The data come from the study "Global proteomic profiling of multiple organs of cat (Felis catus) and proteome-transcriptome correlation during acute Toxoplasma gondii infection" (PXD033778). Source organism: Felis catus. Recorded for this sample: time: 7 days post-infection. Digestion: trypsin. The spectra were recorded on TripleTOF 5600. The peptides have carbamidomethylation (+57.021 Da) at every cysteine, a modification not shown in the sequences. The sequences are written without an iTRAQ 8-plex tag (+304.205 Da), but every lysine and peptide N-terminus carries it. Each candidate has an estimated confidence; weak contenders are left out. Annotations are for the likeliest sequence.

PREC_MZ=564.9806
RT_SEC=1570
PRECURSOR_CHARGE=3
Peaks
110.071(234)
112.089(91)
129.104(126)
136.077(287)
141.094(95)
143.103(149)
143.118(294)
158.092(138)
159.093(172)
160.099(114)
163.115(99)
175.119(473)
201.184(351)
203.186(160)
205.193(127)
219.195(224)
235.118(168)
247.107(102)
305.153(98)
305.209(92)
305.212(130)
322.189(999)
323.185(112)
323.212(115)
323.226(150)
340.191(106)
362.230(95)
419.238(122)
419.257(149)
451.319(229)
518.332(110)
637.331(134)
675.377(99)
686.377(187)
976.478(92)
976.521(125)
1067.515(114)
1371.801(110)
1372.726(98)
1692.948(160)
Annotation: 175.119: y1 +R; 322.189: y2 +F; 637.331: y5 +LSD; 976.521: y8 +PLE; 362.230: b1 +G; 686.377: b11(2+); 158.092: y1-NH3; 112.089: immonium R-NH3; 305.212: cleaved tag
Peptide: GAAGRPLELSDFR (probable, 90%)
Modified residues: only the fixed ones
Elemental formula: C67[13C]7H121N22[15N]O22
Calculated mass: 1691.9262 Da
Backbone bonds with an ion: 5 of 12
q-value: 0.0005
Measured neutral mass: 1691.920 Da
Order not shown by the fragments: A2-R5, P6-E8, L9-D11